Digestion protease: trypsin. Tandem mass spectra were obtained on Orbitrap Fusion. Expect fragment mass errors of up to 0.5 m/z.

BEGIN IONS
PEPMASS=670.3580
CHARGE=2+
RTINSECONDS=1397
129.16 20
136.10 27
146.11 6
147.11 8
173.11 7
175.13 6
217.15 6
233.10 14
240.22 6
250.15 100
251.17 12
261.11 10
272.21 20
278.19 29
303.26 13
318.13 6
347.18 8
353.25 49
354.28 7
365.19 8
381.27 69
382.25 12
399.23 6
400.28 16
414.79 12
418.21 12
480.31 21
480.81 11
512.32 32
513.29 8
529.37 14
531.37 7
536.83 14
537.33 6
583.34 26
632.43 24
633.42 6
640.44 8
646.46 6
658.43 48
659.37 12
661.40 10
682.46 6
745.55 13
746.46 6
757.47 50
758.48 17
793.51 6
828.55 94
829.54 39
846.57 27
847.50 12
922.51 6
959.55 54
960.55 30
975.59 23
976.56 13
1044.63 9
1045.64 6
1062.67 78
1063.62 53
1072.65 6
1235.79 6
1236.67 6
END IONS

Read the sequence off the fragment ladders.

For the precursor at m/z 670.3580 in charge state 2+, the neutral mass is 1338.701 Da.

Take water plus a proton (19.018) as the start and read the y series from the C-terminus:
y1 175.13: +156.11 = R
y2 272.21: +97.08 = P
y3 400.28: +128.07 = K/Q
y4 529.37: +129.09 = E
y5 658.43: +129.06 = E
y6 757.47: +99.04 = V
y7 828.55: +71.08 = A
y8 959.55: +131.00 = M
y9 1072.65: +113.10 = L/I
From the end of the y ladder to the whole peptide (MH+): 267.06 = residues not identified by this step

b ladder, starting at 1.007 for a proton, read from the N-terminus:
b? 381.27: +380.26 = residues not identified by this step
b? 512.32: +131.05 = M
b? 583.34: +71.02 = A
b? 682.46: +99.12 = V

From these steps alone: <267.06>LMAVEE(K/Q)PR. L = Leu or Ile.

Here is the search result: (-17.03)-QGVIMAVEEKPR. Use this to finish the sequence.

Gap 267.06 -> (-17.03)-QGV (267.122)
Calculated mass 1338.697 Da; observed 1338.701 Da.

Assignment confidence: 99%
Interpreted peaks:
- b3-H2O, 250.15
- y7, 828.55
- b4, 381.27
- y8, 959.55
- y6, 757.47
- a4, 353.25
- y5, 658.43
- y7 M+1, 829.54
- b5, 512.32
- y8 M+1, 960.55
- b6, 583.34
- y8²⁺, 480.31
- y2, 272.21
- y6 M+1, 758.48
- y3, 400.28
- y9²⁺, 536.83
- y4, 529.37
- b4 M+1, 382.25
- y7²⁺, 414.79
- y5 M+1, 659.37
- precursor-H2O²⁺, 661.40
- y5-H2O, 640.44
- b5 M+1, 513.29
- b7, 682.46
- b9-H2O, 922.51
- y9, 1072.65
- b8-H2O, 793.51
- a3, 240.22
- y1, 175.13